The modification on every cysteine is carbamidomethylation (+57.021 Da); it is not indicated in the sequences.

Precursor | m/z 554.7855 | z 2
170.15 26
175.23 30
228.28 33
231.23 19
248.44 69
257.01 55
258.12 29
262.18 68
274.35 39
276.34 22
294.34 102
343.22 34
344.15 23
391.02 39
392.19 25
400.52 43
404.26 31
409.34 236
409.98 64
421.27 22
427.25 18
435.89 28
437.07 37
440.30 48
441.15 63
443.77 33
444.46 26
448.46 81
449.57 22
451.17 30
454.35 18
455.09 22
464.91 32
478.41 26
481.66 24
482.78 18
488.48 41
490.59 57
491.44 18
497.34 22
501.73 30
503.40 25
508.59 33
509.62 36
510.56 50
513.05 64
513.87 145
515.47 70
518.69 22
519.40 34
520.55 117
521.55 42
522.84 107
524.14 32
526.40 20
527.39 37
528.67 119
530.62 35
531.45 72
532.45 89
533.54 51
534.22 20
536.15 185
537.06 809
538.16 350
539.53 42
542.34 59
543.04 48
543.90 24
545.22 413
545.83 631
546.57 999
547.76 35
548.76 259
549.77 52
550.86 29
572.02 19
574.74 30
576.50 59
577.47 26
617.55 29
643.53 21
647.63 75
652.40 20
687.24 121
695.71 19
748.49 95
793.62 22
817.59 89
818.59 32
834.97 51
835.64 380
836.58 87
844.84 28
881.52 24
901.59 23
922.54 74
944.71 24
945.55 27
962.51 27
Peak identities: 248.44 is y2 +TK, 448.46 is y4 +SL, 576.50 is y5 +Q, 647.63 is y6 +A, 835.64 is y8 +ST, 274.35 is b2 +WS, 962.51 is b9, 817.59 is y8-H2O, 409.34 is y8-H2O^2+, 515.47 is b5-H2O, 643.53 is b6-H2O, 944.71 is b9-H2O, 945.55 is b9-NH3, 748.49 is y7 or b7, 545.83 is prec-H2O^2+, 449.57 is y4 iso1, 577.47 is y5 iso1, 836.58 is y8 iso1
Rank 1: WSSTAQSLTK, 0.99
Formula: C48H77N13O17 | Mass error: +0.4 ppm | Bond coverage: 6 of 9 | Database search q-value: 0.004 | Neutral mass: 1107.556 Da | Order not fixed by the main ion series: W1-S2, S3-T4, S7-L8

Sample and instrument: Sample conditions: organism: Glycine max. Digest: trypsin. MS instrument: LTQ Orbitrap. The fragment scans are low resolution (about ±0.5 m/z).